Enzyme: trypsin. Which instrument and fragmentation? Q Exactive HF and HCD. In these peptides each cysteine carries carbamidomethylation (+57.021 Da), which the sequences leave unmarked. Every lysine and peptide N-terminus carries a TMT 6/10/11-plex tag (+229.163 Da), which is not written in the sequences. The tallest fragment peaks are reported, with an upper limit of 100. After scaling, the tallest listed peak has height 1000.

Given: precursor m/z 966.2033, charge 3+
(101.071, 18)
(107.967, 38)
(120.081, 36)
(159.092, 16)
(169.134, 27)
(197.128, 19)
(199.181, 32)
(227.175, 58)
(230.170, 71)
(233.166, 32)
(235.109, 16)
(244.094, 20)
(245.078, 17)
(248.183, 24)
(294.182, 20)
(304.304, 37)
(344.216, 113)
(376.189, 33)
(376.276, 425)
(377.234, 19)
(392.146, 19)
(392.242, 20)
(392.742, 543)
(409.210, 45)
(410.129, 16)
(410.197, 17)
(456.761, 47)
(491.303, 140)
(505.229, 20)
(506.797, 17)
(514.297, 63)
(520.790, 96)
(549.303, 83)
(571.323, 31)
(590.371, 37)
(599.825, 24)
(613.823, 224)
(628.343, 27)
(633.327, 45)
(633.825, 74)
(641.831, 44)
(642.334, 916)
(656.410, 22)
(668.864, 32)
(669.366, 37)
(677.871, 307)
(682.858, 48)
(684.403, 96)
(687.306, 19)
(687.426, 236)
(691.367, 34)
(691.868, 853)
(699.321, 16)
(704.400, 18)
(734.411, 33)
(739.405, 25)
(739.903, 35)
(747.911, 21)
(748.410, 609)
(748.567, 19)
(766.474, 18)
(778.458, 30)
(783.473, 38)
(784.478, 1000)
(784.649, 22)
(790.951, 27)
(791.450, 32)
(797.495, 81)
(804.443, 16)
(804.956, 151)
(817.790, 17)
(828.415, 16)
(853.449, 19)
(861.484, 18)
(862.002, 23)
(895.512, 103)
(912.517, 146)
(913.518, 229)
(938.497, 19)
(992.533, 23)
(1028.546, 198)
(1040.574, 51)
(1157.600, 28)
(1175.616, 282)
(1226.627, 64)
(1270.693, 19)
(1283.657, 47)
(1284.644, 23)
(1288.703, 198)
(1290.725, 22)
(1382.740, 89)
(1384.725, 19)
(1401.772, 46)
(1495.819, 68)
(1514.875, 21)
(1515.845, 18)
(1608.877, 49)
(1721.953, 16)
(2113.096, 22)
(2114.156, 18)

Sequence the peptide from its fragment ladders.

Precursor m/z = 966.2033, charge = 3+, neutral mass = 2895.588 Da.

The y series goes from the C-terminus, and its starting value is water plus a proton (19.018):
y1 376.276: +357.258 = K(+229.16)
y2 491.303: +115.027 = D
y3 590.371: +99.068 = V
y4 687.426: +97.055 = P
y5 784.478: +97.052 = P
y6 913.518: +129.040 = E
y7 1028.546: +115.028 = D
y8 1175.616: +147.070 = F
y9 1288.703: +113.087 = L/I
y10 1401.772: +113.069 = L/I
y11 1514.875: +113.103 = L/I
From the final y ion to the full peptide (MH+): 1381.72 = residues left unassigned

Stepping through the b ions from the N-terminus, beginning from a proton (1.007):
b1 377.234: +376.227 = F with the terminal +229.16
b2 514.297: +137.063 = H
b3 571.323: +57.026 = G
b4 684.403: +113.080 = L/I
b5 797.495: +113.092 = L/I
b6 912.517: +115.022 = D
b7 1040.574: +128.057 = Q
b9 1226.627: +186.053 = a gap that fits A + D, or E + G (order open)
b10 1283.657: +57.030 = G
b11 1382.740: +99.083 = V
b12 1495.819: +113.079 = L/I

Sequence with mass gaps: FHGLLDQ(186.053 Da)GVLLLFDEPPVDK. Any L could be I.

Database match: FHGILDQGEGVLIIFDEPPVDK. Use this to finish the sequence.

Gap 186.053 -> GE (186.064)
Calculated mass 2895.579 Da; observed 2895.588 Da.

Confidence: firm, 99%
Peak annotations: imm(Q) (101.071); imm(F) (120.081); internal PV-28 (169.134); internal PV (197.128); internal IL-28 (199.181); internal IL (227.175); intact tag (230.170); internal DQ (244.094); internal DE (245.078); internal PPV (294.182); y4^2 (344.216); internal IFD (376.189); y1 (376.276); b1 (377.234); internal FDE (392.146); y5^2 (392.742); internal PPVD (409.210); b6^2 (456.761); y2 (491.303); internal IFDE (505.229); b2 (514.297); b7^2 (520.790); b8^2 (549.303); b3 (571.323); y3 (590.371); b9^2 (613.823); b10-18^2 (633.327); b10-17^2 (633.825); b10^2 (642.334); a4 (656.410); b11-18^2 (682.858); b4 (684.403); y4 (687.426); b11^2 (691.868); b12-18^2 (739.405); b12-17^2 (739.903); b12^2 (748.410); y5-18 (766.474); y5 (784.478); b5 (797.495); b13^2 (804.956); b14^2 (861.484); y6-18 (895.512); b6 (912.517); y6 (913.518); b16^2 (992.533); y7 (1028.546); b7 (1040.574); y8-18 (1157.600); y8 (1175.616); b9 (1226.627); y9-18 (1270.693); b10 (1283.657); y9 (1288.703); b11 (1382.740); y10 (1401.772); b12 (1495.819); y11 (1514.875); b13 (1608.877); b17 (2113.096)